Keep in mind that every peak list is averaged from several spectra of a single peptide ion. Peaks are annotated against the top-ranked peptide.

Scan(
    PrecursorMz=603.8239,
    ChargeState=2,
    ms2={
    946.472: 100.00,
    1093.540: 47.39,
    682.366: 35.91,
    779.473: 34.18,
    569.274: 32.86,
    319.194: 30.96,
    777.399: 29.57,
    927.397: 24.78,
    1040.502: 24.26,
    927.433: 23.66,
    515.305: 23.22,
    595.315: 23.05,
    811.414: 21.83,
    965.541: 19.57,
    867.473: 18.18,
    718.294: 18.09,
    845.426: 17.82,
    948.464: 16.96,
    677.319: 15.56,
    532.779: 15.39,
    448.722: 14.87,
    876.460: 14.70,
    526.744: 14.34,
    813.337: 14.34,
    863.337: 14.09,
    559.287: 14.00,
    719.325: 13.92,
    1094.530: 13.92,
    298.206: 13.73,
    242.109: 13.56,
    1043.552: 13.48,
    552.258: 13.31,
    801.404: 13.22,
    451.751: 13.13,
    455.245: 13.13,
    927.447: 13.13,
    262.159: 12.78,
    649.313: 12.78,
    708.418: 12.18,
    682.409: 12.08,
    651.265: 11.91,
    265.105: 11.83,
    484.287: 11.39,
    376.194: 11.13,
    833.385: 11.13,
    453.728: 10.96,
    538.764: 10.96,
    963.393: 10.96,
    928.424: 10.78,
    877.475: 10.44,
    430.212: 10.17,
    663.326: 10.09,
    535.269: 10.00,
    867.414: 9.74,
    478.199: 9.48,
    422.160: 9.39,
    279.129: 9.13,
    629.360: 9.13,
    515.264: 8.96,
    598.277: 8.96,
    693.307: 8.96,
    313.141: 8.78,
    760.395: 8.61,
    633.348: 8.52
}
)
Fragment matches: [(319.194, "y(3)"), (538.764, "y(9)-NH3++"), (552.258, "y(5)-NH3"), (682.366, "y(6)"), (801.404, "b(6)"), (845.426, "y(7)"), (946.472, "y(8)"), (1093.540, "y(9)"), (1094.530, "y(9) iso1")]
Suggested sequence: IFTYLYSTAK - 0.99
Theoretical neutral mass: 1205.6332 Da; Bonds covered: 6 of 9; Residues the ladder does not order: L5-Y6, T8-K10

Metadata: Sample source (organism): Zea mays. Tandem mass spectra were obtained by CID.